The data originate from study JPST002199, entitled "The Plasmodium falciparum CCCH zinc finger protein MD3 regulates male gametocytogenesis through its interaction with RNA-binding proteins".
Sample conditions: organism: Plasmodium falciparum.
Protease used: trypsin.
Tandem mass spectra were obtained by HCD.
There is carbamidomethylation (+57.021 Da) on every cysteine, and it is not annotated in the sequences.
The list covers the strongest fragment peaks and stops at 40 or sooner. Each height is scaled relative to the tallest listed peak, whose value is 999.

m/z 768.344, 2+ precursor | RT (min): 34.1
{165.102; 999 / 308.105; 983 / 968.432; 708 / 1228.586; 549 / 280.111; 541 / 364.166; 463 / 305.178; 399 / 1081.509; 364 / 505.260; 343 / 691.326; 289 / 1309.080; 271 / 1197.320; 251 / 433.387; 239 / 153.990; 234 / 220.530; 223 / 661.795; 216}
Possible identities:
  FCFINYADAESAK | 99%
Mods: only the fixed ones
Formula: C69H98N16O22S
Theoretical neutral mass: 1534.6762 Da
Measured neutral mass: 1534.673 Da
Order not fixed by the main ion series: F1-C2, N5-Y6, A7-D8, A9-E10, S11-K13
Peak identities:
{165.102; 999 n/a / 308.105; 983 b2+ / 968.432; 708 y9+ / 1228.586; 549 y11+ / 280.111; 541 a2+ / 364.166; 463 n/a / 305.178; 399 y3+ / 1081.509; 364 y10+ / 505.260; 343 y5+ / 691.326; 289 y7+ / 1309.080; 271 n/a / 1197.320; 251 n/a / 433.387; 239 n/a / 153.990; 234 n/a / 220.530; 223 n/a / 661.795; 216 n/a}